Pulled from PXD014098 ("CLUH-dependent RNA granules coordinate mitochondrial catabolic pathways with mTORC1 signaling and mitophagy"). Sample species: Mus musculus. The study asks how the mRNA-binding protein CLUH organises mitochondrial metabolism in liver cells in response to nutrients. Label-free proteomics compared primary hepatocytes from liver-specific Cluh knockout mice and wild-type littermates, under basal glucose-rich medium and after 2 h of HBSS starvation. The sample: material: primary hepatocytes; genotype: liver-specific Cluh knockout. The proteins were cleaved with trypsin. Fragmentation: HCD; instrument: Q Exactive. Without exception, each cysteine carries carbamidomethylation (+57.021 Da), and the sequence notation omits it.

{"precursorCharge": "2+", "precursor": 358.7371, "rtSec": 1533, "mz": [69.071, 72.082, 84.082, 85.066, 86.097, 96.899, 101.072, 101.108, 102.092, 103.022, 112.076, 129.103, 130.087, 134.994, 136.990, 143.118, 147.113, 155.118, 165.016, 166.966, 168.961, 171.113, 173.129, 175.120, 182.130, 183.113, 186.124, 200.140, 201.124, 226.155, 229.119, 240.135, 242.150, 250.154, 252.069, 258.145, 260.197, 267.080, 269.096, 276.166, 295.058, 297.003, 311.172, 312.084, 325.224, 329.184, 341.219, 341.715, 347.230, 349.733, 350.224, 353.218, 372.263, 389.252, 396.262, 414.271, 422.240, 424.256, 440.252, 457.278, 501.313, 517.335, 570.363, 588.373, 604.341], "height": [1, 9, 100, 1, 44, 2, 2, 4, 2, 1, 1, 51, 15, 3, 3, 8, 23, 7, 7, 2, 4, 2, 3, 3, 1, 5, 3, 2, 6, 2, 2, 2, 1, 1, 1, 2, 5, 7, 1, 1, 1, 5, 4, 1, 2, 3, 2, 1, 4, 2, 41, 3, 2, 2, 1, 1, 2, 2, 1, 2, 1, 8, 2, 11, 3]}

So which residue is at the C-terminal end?
The residue is lysine (K).

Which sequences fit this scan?
  KAGLSLK, 99%

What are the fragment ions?
- imm. K-NH3, 84.082
- imm. L/I, 86.097
- a1, 101.108
- y1-H2O, 129.103
- y1-NH3, 130.087
- y1, 147.113
- b2-H2O, 182.130
- b2-NH3, 183.113
- b2, 200.140
- b3-NH3, 240.135
- AGL internal, 242.150
- GLS internal, 258.145
- y2, 260.197
- AGLS internal, 329.184
- y3, 347.230
- precursor-H2O^2+, 349.733
- precursor-NH3^2+, 350.224
- b4-NH3, 353.218
- b5-NH3, 440.252
- b5, 457.278
- y5, 517.335
- b6, 570.363
- y6, 588.373